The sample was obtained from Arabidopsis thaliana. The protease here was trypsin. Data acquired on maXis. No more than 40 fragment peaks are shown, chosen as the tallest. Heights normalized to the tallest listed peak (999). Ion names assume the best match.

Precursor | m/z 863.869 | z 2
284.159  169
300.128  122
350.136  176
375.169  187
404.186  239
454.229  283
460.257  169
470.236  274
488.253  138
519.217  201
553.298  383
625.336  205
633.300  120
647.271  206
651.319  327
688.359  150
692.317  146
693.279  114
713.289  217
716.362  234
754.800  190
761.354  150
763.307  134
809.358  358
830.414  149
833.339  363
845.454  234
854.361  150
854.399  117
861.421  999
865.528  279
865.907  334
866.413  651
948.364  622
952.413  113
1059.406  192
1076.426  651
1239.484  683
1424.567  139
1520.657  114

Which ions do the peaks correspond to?
404.186	y4
519.217	y5
647.271	y6
833.339	y8
948.364	y9
1076.426	y10
1239.484	y11
713.289	y12(2+)
488.253	b4
651.319	b5
1059.406	y10-17
754.800	y13-18(2+)
284.159	b3-18
470.236	b4-18
633.300	b5-18
761.354	b6-18
460.257	a4
375.169	STW internal

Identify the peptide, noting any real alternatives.
LSTWYQDGEQDGGDR
Confidence in the match: 99%
Alternatives: none close

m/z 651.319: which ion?
The peak at m/z 651.319 is b5: the first 5 residues (LSTWY), charge 1+.